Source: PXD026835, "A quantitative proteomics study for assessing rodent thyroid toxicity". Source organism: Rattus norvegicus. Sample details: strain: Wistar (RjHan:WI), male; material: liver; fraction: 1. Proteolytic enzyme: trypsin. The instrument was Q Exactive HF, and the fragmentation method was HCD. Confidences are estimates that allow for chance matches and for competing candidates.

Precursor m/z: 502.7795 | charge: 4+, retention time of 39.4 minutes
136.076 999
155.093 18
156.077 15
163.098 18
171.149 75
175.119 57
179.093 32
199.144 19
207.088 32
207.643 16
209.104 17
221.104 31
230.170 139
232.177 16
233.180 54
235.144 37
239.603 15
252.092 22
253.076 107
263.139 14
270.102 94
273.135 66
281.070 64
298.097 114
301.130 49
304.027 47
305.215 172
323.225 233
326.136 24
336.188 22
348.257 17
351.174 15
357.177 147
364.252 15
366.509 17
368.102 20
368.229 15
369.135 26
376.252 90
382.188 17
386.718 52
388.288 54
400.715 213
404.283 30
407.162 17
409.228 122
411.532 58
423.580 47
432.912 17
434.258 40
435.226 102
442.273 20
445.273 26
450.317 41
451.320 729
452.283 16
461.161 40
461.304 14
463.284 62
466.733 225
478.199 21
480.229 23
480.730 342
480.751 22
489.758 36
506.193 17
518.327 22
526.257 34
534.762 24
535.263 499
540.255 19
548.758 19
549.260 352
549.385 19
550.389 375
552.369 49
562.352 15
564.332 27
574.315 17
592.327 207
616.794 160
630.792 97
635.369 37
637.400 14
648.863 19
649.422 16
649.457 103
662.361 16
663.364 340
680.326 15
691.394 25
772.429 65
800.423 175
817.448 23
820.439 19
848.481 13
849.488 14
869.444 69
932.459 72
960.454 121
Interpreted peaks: y1 +K(tmtpro) (451.320), y2 +V (550.389), y3 +V (649.457), b1 +(tmtpro)-A (376.252), b2 +S (463.284), b3 +E (592.327), b4 +A (663.364), b5 +H (800.423), b5 2+ (400.715), b6 +C(cam) (960.454), b6 2+ (480.730), b7 2+ +H (549.260), b7 3+ (366.509), b8 2+ +Y (630.792), b9 2+ +V (680.326), b2-H2O (445.273), b3-H2O (574.315), b7-H2O 2+ (540.255), a1 (348.257), a3 (564.332), a4 (635.369), a5 (772.429), a6 (932.459), VV-CO internal (171.149), VV internal (199.144), AH internal (209.104), YV-CO internal (235.144), YV internal (263.139), HC(cam)-CO internal (270.102), HY-CO internal (273.135), HC(cam) internal (298.097), HY internal (301.130), AHC(cam) internal (369.135), C(cam)HY internal (461.161), AHC(cam)H internal (506.193), imm. Y (136.076), intact tag (305.215)
ID: (tmtpro)-ASEAHC(cam)HYVVVK(tmtpro)
Match confidence: 99%
Mods: a TMTpro tag on the N-terminus, carbamidomethylation on C6 and a TMTpro tag on K12
Precursor error: +1.6 ppm
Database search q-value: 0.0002
Protein match: Peroxisomal acyl-coenzyme A oxidase 1 (Acox1, P07872)
Organism: Rattus norvegicus
Measured neutral mass: 2007.089 Da
Residues the ladder does not order: none